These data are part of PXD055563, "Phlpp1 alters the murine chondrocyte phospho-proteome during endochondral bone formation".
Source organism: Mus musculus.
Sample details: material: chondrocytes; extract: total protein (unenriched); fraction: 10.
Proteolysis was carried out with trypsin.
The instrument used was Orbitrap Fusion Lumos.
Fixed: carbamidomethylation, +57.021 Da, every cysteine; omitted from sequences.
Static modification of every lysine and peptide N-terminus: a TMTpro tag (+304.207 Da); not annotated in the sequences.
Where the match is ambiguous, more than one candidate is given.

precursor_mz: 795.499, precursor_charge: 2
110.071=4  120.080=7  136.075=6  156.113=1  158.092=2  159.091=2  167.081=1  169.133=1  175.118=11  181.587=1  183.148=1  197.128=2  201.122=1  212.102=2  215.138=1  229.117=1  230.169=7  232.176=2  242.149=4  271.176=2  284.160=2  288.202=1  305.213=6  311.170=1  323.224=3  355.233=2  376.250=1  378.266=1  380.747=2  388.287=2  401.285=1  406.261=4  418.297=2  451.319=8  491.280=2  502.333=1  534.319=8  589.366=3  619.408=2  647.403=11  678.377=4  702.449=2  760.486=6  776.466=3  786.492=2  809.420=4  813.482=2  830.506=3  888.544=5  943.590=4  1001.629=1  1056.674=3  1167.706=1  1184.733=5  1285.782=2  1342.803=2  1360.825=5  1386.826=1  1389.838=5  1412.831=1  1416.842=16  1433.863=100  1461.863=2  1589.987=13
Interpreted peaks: y1 = 175.118; y2 = 288.202; y3 = 401.285; y4 = 502.333; y5 = 589.366; y6 = 702.449; y7 = 830.506; y8 = 943.590; y9 = 1056.674; y10 = 1184.733; b1 = 406.261; b2 = 534.319; b3 = 647.403; b4 = 760.486; b5 = 888.544; b6 = 1001.629; y1-17 = 158.092; y2-17 = 271.176; y7-17 = 813.482; y10-17 = 1167.706; a1 = 378.266; a3 = 619.408; p-18^2+ = 786.492; p = 1589.987; int. QLI = 355.233; tag ion = 305.213
Peptide: TQLIQLSTLLR [firm, 99%]
Mods: only the fixed ones
Formula: C65[13C]7H129N17[15N]2O20
Theoretical neutral mass: 1588.9837 Da
Matched intensity: 33%
Backbone bonds with an ion: 10 of 10
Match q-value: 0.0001
Species: Mus musculus
Observed mass: 1588.983 Da
Residues whose order the peaks leave open: none